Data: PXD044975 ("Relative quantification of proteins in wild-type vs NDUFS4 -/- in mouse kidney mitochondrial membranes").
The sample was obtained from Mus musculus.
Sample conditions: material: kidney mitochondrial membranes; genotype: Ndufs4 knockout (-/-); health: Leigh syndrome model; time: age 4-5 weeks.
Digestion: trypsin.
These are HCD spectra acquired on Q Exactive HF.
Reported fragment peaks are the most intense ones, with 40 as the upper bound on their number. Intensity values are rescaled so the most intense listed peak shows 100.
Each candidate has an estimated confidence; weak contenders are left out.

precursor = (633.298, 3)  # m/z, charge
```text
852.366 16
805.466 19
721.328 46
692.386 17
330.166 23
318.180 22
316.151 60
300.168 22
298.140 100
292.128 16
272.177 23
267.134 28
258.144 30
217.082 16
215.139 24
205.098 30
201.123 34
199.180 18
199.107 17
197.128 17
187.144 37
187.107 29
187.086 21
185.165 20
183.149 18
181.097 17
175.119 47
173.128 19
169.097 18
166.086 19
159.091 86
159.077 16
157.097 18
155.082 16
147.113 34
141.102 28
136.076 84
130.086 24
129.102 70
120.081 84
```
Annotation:
129.102,a2
136.076,imm(Y)
157.097,b2
175.119,y1
721.328,y6
852.366,y7
Proposed sequence: VGYQPTLATDMGTMQER
Confidence in the match: 0.70
Not ruled out: none